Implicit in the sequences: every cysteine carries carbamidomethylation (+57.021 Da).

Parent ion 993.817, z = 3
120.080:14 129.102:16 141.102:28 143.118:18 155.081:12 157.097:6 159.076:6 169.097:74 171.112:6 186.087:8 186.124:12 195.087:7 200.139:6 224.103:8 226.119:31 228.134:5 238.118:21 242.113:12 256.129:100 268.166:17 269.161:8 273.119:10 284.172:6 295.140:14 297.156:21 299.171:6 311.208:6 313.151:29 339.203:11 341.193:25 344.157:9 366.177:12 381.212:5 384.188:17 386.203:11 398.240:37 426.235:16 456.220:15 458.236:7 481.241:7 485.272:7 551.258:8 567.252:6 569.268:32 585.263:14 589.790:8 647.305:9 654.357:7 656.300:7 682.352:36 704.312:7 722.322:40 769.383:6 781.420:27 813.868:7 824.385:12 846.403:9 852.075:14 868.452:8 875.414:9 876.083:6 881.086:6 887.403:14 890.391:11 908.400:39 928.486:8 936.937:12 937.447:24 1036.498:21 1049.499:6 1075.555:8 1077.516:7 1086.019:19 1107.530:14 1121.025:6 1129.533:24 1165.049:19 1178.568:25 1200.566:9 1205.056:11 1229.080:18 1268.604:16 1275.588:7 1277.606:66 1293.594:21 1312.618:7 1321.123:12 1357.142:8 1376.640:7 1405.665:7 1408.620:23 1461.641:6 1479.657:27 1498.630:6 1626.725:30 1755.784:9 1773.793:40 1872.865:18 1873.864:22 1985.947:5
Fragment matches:
284.17,y2+ +HK
341.19,y3+ +G
456.22,y4+ +D
585.26,y5+ +E
722.32,y6+ +H
908.40,y7+ +W
1036.50,y8+ +K
1107.53,y9+ +A
1178.57,y10+ +A
589.79,y10++
1293.59,y11+ +D
647.31,y11++
1408.62,y12+ +D
1479.66,y13+ +A
1626.73,y14+ +F
813.87,y14++
1773.79,y15+ +F
887.40,y15++
1872.87,y16+ +V
936.94,y16++
1985.95,y17+ +I
1086.02,y19++ +GQ
1129.53,y20++ +S
1165.05,y21++ +A
1200.57,y22++ +A
1229.08,y23++ +G
1277.61,y24++ +P
1321.12,y25++ +S
171.11,b2+ +GL
268.17,b3+ +P
339.20,b4+ +A
426.24,b5+ +S
129.10,y1-H2O+
567.25,y5-H2O+
704.31,y6-H2O+
890.39,y7-H2O+
1275.59,y11-H2O+
1461.64,y13-H2O+
1755.78,y15-H2O+
1121.03,y20-NH3++
1268.60,y24-H2O++
1312.62,y25-NH3++
143.12,a2+
311.21,a4+
398.24,a5+
141.10,int(PA-CO)
155.08,int(PG)
159.08,int(AS)
169.10,int(PA)
186.09,int(GQ)
195.09,int(GH)
200.14,int(AK)
224.10,int(SPG-H2O)
226.12,int(PGA)
238.12,int(PAS-H2O)
242.11,int(SPG)
256.13,int(PAS)
273.12,int(SGQ)
297.16,int(PGAA)
299.17,int(GQI)
313.15,int(ASPG)
344.16,int(ASGQ)
384.19,int(PGAAS)
386.20,int(SGQI)
481.24,int(PASPGA)
120.08,imm F
937.45,y16++ isotope
1873.86,y16+ isotope
Candidate: GLPASPGAASGQIVFFADDAAKWHEDGHK [0.99]
PTMs: none | Formula: C134H195N37O41 | Calculated monoisotopic mass: 2978.4311 Da | Intensity explained: 79% | Bonds covered: 25 of 28 | Precursor neutral mass: 2978.429 Da | Order not fixed by the main ion series: G1-L2, G11-Q12, H28-K29

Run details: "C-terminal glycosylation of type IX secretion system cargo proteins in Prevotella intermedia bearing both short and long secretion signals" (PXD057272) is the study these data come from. The specimen is from Prevotella intermedia ATCC 25611 = DSM 20706. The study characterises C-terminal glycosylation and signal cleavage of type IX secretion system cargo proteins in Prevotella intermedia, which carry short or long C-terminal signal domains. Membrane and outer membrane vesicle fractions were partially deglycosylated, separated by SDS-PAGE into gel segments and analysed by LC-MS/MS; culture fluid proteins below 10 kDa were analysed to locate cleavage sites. Cleavage enzyme: trypsin. Instrument: Orbitrap Fusion Lumos.